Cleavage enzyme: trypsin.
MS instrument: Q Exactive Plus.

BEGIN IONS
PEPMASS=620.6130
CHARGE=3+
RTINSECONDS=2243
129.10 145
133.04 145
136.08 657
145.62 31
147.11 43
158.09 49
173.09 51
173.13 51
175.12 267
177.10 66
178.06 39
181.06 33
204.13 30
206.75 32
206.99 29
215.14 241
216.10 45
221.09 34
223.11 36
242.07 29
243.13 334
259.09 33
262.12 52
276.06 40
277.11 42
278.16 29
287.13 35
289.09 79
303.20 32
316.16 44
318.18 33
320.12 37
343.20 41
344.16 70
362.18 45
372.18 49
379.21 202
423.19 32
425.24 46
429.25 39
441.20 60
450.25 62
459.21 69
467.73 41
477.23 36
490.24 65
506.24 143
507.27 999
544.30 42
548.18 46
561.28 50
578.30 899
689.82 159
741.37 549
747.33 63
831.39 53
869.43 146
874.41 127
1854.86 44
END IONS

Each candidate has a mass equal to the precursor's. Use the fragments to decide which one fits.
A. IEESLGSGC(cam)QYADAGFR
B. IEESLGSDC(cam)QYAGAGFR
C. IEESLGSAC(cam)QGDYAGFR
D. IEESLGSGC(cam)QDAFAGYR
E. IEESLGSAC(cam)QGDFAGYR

B.

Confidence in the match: 99%
Marked peaks: y5 = 507.27, y6 = 578.30, imm Y = 136.08, y7 = 741.37, b2 = 243.13, y1 = 175.12, a2 = 215.14, y3 = 379.21, y8 = 869.43, imm C(cam) = 133.04, int. C(cam)Q = 289.09, b4 = 459.21, y5-NH3 = 490.24, y4 = 450.25, b4-H2O = 441.20, y6-NH3 = 561.28, b3 = 372.18, y1-NH3 = 158.09, y3-NH3 = 362.18, int. DC(cam) = 276.06, int. EE = 259.09